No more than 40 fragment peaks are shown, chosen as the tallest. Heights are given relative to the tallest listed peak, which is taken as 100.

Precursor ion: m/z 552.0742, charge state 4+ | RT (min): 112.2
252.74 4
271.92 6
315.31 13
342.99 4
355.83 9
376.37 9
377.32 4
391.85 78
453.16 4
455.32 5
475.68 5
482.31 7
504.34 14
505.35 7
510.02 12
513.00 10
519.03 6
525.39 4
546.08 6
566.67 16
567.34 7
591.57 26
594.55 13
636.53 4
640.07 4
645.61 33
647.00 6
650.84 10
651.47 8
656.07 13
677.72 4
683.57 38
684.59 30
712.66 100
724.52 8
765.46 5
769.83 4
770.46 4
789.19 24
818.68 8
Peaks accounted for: 510.02 (y6++) | 591.57 (y7++) | 656.07 (y8++) | 712.66 (y9++) | 769.83 (y10++) | 818.68 (y11++) | 391.85 (b5++) | 513.00 (b7++) | 594.55 (b8++) | 650.84 (b9++) | 724.52 (b10++) | 789.19 (b11++) | 645.61 (b12+++) | 482.31 (b2-NH3+) | 765.46 (b5-NH3+) | 315.31 (a1+ or y3++)
Candidate sequences:
* (tmt)-LRAPDLEYLFEK(tmt)PR	very high, 99%
Mods: a TMT 6/10/11-plex tag on the N-terminus and a TMT 6/10/11-plex tag on K12; Mass error: -2.1 ppm; Matched intensity: 64%; Backbone bonds with an ion: 10 of 13; Protein match: Succinate dehydrogenase assembly factor 2, mitochondrial (SDHAF2, Q9NX18); Organism: Homo sapiens; Order not fixed by the main ion series: L1-A3, P13-R14

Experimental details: Sample: Homo sapiens. Recorded for this sample: fraction: 2. The proteins were cleaved with trypsin. The mass spectrometer used was Orbitrap Fusion Lumos, with CID as the fragmentation method. Fragments were measured at unit resolution, so match them within 0.5 m/z.